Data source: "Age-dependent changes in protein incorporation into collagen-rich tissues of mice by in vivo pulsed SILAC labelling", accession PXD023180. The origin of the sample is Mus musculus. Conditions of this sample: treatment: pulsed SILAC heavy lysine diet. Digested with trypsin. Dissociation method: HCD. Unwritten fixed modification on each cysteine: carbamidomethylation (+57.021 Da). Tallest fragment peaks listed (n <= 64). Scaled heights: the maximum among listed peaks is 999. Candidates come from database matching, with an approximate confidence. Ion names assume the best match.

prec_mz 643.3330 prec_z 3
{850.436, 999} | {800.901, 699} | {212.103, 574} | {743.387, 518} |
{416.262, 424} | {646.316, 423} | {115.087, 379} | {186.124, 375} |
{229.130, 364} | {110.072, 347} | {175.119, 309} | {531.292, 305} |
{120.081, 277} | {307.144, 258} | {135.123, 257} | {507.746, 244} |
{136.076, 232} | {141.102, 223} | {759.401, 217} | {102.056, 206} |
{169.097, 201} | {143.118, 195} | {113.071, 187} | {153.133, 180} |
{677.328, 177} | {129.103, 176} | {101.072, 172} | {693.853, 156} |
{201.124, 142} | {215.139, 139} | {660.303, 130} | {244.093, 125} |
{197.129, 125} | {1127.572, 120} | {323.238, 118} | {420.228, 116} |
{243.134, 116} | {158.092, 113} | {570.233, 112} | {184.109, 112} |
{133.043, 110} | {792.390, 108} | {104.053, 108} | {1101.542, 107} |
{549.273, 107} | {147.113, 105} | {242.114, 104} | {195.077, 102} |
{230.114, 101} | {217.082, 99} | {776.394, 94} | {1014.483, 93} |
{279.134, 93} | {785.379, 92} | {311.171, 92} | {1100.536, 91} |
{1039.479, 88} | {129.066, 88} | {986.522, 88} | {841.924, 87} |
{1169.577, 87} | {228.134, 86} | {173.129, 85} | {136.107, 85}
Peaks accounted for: 175.119 -> y1 +R; 416.262 -> y3 +LQ; 531.292 -> y4 +D; 646.316 -> y5 +D; 759.401 -> y6 +I; 986.522 -> y8 +NL; 693.853 -> y11^2 +ERD; 743.387 -> y12^2 +V; 800.901 -> y13^2 +D; 850.436 -> y14^2 +V; 229.130 -> b2 +AR(cit); 158.092 -> y1-NH3; 792.390 -> y13-NH3^2; 841.924 -> y14-NH3^2; 212.103 -> b2-NH3; 311.171 -> b3-NH3; 1039.479 -> b9-NH3; 228.134 -> int. NL; 101.072 -> immonium Q; 102.056 -> immonium E
Putative peptide: AR(cit)VDVERDNLIDDLQR
Reliability: fairly confident, 90%
Mods: citrullination on R2 | Monoisotopic mass: 1926.9759 Da | Backbone bonds with an ion: 10 of 15 | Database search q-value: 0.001 | Protein: Desmin (Des, P31001) | Position in protein: 173-188 | Species: Mus musculus | Neutral mass: 1926.977 Da